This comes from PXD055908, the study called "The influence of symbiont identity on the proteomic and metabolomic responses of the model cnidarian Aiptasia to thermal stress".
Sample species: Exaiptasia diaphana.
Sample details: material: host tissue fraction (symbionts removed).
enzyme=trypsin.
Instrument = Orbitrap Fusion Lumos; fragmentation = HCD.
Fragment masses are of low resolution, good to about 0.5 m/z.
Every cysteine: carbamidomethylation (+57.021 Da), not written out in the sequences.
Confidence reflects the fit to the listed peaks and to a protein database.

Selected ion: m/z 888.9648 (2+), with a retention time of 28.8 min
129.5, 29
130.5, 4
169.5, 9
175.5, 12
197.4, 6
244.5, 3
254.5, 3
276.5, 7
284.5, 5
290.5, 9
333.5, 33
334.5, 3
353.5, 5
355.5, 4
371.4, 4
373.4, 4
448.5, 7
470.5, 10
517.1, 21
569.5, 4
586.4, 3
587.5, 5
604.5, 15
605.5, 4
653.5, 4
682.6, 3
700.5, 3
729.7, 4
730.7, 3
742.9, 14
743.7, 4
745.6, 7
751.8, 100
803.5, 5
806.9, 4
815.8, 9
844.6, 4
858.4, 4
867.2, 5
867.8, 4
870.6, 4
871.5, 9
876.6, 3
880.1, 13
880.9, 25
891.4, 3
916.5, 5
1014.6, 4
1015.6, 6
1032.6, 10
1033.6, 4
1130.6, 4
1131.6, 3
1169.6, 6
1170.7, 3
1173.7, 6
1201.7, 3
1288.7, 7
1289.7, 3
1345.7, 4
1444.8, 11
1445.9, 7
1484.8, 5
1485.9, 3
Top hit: FKPVSADVITDRDTGR
Confidence: 99%
Modifications: none; Calculated mass: 1775.9166 Da; Error: -0.9 ppm; Organism: Exaiptasia diaphana; Measured neutral mass: 1775.915 Da; Stretches of unproven order: S5-D7, I9-D11, T14-G15
Labelled peaks:
- y14^2+, 751.8
- y3, 333.5
- y9^2+, 517.1
- y5, 604.5
- y14-H2O^2+, 742.9
- parent-H2O^2+, 880.1
- y1, 175.5
- b13, 1444.8
- y9, 1032.6
- b9-H2O^2+, 470.5
- y15^2+, 815.8
- y4, 448.5
- b13 iso1, 1445.9
- b7, 745.6
- b2, 276.5
- b11, 1173.7
- y7-NH3, 803.5
- y10-NH3, 1130.6
- y12^2+, 653.5
- y9-H2O, 1014.6
- y9 iso1, 1033.6
- b3-H2O, 355.5
- y5 iso1, 605.5
- b8, 844.6
- b3, 373.4
- y5-H2O, 586.4
- y11-NH3, 1201.7
- y10-NH3 iso1, 1131.6